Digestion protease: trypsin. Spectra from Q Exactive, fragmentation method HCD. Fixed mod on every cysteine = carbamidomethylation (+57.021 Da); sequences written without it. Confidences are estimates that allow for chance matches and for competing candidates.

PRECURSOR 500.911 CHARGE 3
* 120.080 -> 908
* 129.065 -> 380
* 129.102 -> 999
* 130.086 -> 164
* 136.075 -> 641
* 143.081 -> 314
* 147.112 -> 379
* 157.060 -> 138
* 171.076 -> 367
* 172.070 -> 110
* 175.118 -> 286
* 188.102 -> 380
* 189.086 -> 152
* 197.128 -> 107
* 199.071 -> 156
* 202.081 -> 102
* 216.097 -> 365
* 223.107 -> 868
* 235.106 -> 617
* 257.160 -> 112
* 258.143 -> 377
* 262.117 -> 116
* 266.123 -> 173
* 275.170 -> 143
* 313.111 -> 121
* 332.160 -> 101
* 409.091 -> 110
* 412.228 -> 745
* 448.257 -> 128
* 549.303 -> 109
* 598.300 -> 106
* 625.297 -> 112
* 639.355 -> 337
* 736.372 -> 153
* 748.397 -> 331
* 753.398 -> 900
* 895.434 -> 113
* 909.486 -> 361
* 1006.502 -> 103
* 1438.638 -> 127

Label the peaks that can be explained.
147.11 -> y1 +K | 275.17 -> y2 +Q | 412.23 -> y3 +H | 639.36 -> y5 +NI | 753.40 -> y6 +N | 909.49 -> y8 +GV | 216.10 -> b2 +NT | 129.10 -> y1-18 | 130.09 -> y1-17 | 257.16 -> y2-18 | 258.14 -> y2-17 | 736.37 -> y6-17 | 1006.50 -> y9-17 | 199.07 -> b2-17 | 313.11 -> b3-18 | 188.10 -> a2 | 172.07 -> int(NG) | 262.12 -> int(FN) | 266.12 -> int(HQ) | 120.08 -> immonium F

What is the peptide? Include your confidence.
NTDFNGVNNIHQK
Confidence: firm, 99%
Competing matches: none

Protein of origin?
Transcription factor SFP1 (SFP1, P32432), residues 59 to 71.